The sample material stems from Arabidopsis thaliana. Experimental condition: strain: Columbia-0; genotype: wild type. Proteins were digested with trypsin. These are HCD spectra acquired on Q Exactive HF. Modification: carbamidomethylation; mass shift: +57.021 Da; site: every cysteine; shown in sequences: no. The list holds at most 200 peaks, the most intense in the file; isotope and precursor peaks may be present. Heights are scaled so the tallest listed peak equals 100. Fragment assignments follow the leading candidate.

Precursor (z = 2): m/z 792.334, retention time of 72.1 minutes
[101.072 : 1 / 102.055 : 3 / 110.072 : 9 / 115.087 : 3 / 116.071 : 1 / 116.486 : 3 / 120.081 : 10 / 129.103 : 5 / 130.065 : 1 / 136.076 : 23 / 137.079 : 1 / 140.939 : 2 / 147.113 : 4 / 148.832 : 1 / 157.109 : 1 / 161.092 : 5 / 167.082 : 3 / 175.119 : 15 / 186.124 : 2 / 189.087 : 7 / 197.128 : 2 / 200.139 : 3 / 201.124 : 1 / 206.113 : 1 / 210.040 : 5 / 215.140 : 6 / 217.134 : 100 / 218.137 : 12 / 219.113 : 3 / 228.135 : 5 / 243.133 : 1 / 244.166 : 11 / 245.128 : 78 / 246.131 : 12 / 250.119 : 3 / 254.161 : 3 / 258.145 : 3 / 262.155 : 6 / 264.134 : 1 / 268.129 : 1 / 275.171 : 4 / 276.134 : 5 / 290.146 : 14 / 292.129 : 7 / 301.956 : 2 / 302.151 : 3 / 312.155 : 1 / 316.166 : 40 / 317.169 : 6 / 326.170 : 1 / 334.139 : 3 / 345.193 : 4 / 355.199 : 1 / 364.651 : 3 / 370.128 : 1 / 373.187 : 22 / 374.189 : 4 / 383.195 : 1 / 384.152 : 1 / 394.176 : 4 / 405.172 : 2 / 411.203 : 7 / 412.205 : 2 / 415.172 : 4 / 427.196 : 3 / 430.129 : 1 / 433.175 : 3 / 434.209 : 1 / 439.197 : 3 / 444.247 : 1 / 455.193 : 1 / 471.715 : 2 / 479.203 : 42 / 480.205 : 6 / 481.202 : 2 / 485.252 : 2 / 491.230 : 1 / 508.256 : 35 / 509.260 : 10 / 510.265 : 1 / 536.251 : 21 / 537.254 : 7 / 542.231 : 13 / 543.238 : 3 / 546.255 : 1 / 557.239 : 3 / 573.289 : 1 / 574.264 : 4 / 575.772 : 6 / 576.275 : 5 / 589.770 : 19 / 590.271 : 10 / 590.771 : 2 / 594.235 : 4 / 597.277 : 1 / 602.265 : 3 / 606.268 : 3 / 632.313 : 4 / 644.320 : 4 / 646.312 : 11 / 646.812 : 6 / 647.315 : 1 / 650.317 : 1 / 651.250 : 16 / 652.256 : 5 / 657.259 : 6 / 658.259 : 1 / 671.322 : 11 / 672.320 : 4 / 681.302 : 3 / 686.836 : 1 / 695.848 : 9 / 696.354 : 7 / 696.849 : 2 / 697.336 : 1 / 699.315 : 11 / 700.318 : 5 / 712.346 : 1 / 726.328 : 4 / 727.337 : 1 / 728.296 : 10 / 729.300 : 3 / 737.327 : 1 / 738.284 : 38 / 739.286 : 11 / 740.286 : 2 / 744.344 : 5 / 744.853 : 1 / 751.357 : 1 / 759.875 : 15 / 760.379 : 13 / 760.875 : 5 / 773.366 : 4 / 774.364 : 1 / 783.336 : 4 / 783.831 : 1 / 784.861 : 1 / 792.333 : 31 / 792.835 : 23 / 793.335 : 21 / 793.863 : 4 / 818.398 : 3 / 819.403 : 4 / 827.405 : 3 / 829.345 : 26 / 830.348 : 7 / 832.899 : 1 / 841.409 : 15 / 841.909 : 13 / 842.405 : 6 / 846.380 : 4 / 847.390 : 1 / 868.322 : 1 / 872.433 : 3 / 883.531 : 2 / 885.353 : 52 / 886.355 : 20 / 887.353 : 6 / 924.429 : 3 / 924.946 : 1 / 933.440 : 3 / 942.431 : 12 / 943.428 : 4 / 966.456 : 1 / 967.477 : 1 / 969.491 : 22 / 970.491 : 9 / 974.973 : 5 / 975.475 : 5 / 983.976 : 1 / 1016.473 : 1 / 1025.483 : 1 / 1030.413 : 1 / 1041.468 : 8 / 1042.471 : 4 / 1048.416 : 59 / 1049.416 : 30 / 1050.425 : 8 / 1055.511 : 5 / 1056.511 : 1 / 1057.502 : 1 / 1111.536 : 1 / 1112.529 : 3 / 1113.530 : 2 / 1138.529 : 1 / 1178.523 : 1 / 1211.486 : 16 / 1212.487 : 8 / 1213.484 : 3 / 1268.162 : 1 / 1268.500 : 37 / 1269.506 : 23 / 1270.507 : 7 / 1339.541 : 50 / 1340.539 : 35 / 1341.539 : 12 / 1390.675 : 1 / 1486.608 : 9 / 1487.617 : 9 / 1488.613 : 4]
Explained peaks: 175.119 -> y1 +R; 479.203 -> y4 +GCS; 594.235 -> y5 +D; 651.250 -> y6 +G; 738.284 -> y7 +S; 885.353 -> y8 +F; 1048.416 -> y9 +Y; 1211.486 -> y10 +Y; 1268.500 -> y11 +G; 1339.541 -> y12 +A; 1486.608 -> y13 +F; 245.128 -> b2 +PF; 316.166 -> b3 +A; 373.187 -> b4 +G; 536.251 -> b5 +Y; 699.315 -> b6 +Y; 846.380 -> b7 +F; 157.109 -> y1-H2O; 868.322 -> y8-NH3; 1030.413 -> y9-H2O; 681.302 -> b6-H2O; 217.134 -> a2; 345.193 -> a4; 508.256 -> a5; 671.322 -> a6; 792.333 -> precursor++; 219.113 -> internal FA; 276.134 -> internal FAG; 292.129 -> internal AGY; 439.197 -> internal FAGY; 455.193 -> internal AGYY; 120.081 -> immonium F; 136.076 -> immonium Y; 137.079 -> immonium Y M+1; 218.137 -> a2 M+1; 246.131 -> b2 M+1; 317.169 -> b3 M+1; 374.189 -> b4 M+1; 480.205 -> y4 M+1; 509.260 -> a5 M+1; 510.265 -> a5 M+2; 537.254 -> b5 M+1; 652.256 -> y6 M+1; 672.320 -> a6 M+1; 700.318 -> b6 M+1; 739.286 -> y7 M+1; 740.286 -> y7 M+2; 792.835 -> precursor++ M+1; 793.335 -> precursor++ M+2; 847.390 -> b7 M+1; 886.355 -> y8 M+1; 887.353 -> y8 M+2; 1049.416 -> y9 M+1; 1050.425 -> y9 M+2; 1212.487 -> y10 M+1; 1213.484 -> y10 M+2; 1269.506 -> y11 M+1; 1270.507 -> y11 M+2; 1340.539 -> y12 M+1; 1341.539 -> y12 M+2; 1487.617 -> y13 M+1; 1488.613 -> y13 M+2
Ranked matches:
* PFAGYYFSGDGCSR, probability 99%
Formula: C71H94N18O22S
Explained intensity: 65%
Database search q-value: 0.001
Precursor neutral mass: 1582.653 Da